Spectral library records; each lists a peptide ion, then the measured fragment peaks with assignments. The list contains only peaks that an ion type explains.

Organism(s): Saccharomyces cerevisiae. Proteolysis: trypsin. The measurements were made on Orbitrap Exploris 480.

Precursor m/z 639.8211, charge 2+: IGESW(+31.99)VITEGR
[1165.547]=100 y10
[575.315]=75 y5
[979.485]=64 y8
[462.231]=48 y4
[674.381]=44 y6
[892.450]=28 y7
[171.113]=28 b2
[232.140]=20 y2
[1108.526]=19 y9
[875.426]=13 y7-NH3
[102.055]=12 immonium E
[300.157]=12 b3
[175.119]=10 y1
[187.071]=10 internal GE
[361.183]=8 y3
[306.110]=8 internal SW(+31.99)
[1147.536]=8 y10-H2O
[417.139]=7 internal ESW(+31.99)-H2O
[187.145]=7 internal IT-CO
[405.177]=7 internal SW(+31.99)V
[274.103]=6 internal GES
[143.118]=6 a2
[159.077]=5 internal GE-CO
[318.144]=5 internal W(+31.99)V
[961.481]=5 y8-H2O
[199.072]=5 internal ES-H2O
[1090.514]=5 y9-H2O
[492.173]=4 internal GESW(+31.99)
[129.113]=3 immonium R
[217.084]=3 internal ES
[215.113]=3 y2-NH3
[435.154]=3 internal ESW(+31.99)
[587.248]=3 b5-H2O
[278.115]=2 internal SW(+31.99)-CO
[215.139]=2 internal IT
Probability correct: 0.90

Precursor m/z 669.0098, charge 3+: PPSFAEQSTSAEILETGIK
[660.394]=100 y6
[773.476]=70 y7
[902.519]=62 y8
[629.292]=50 b6
[547.308]=45 y5
[757.351]=45 b7
[418.266]=38 y4
[500.250]=35 b5
[1060.593]=34 y10
[973.555]=31 y9
[1232.551]=27 b12
[1014.452]=27 b10-H2O
[826.371]=26 b8-H2O
[102.055]=24 immonium E
[147.113]=20 y1
[317.218]=19 y3
[844.386]=16 b8
[288.119]=16 internal SAE
[201.087]=16 internal AE
[159.077]=16 internal SA
[101.071]=15 immonium Q
[429.212]=13 b4
[927.415]=12 b9-H2O
[131.081]=11 internal SA-CO
[884.505]=11 y8-H2O
[130.087]=11 y1-NH3
[1032.464]=11 b10
[529.298]=10 y5-H2O
[240.098]=9 internal EQ-H2O
[401.206]=9 internal SAEI
[1103.496]=8 b11
[129.102]=8 y1-H2O
[215.139]=8 internal EI-CO
[243.134]=7 internal EI
[282.146]=7 b3
[601.296]=7 a6
[1161.636]=6 y11
[258.109]=6 internal EQ
[173.093]=6 internal AE-CO
[1214.529]=5 b12-H2O
[472.259]=5 a5
Probability correct: 0.99

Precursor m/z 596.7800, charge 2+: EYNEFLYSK
[265.118]=100 a2
[136.076]=89 immonium Y
[397.207]=67 y3
[234.145]=66 y2
[129.102]=60 y1-H2O
[900.451]=58 y7
[510.292]=47 y4
[657.361]=44 y5
[389.143]=43 b3-H2O
[147.113]=42 y1
[102.055]=42 a1
[244.095]=36 internal NE
[391.161]=33 internal NEF
[786.400]=31 y6
[275.102]=31 b2-H2O
[518.189]=26 b4-H2O
[130.086]=20 y1-NH3
[120.080]=18 immonium F
[504.245]=14 internal NEFL
[261.160]=11 internal FL
[216.133]=10 y2-H2O
[768.390]=10 y6-H2O
[226.084]=9 internal NE-H2O
Probability correct: 0.99

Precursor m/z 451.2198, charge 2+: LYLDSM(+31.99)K
[625.286]=100 y5
[136.076]=91 immonium Y
[249.160]=78 a2
[788.347]=59 y6
[129.102]=50 y1-H2O
[397.175]=46 y3
[512.201]=40 y4
[147.113]=22 y1
[310.144]=14 y2
[277.154]=13 b2
[130.087]=12 y1-NH3
[607.278]=9 y5-H2O
[251.070]=6 internal SM(+31.99)
[494.193]=5 y4-H2O
[229.118]=5 internal LD
[770.331]=3 y6-H2O
Probability correct: 0.90

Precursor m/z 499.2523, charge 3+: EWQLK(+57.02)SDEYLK
[754.360]=100 y6
[147.113]=97 y1
[582.303]=91 y9-NH3^2+
[129.102]=85 y1-H2O
[136.075]=74 immonium Y
[470.242]=62 y7^2+
[298.119]=61 b2-H2O
[101.071]=61 immonium Q
[581.810]=55 y9-H2O^2+
[130.086]=51 y1-NH3
[260.197]=45 y2
[526.787]=44 y8^2+
[426.178]=30 b3-H2O
[159.091]=28 immonium W
[939.484]=27 y7
[102.055]=25 a1
[552.307]=25 y4
[667.328]=23 y5
[332.110]=18 internal SDE
[288.136]=17 a2
[423.262]=17 y3
[534.290]=12 y4-H2O
[408.141]=9 internal DEY
[495.175]=9 internal SDEY
Probability correct: 0.90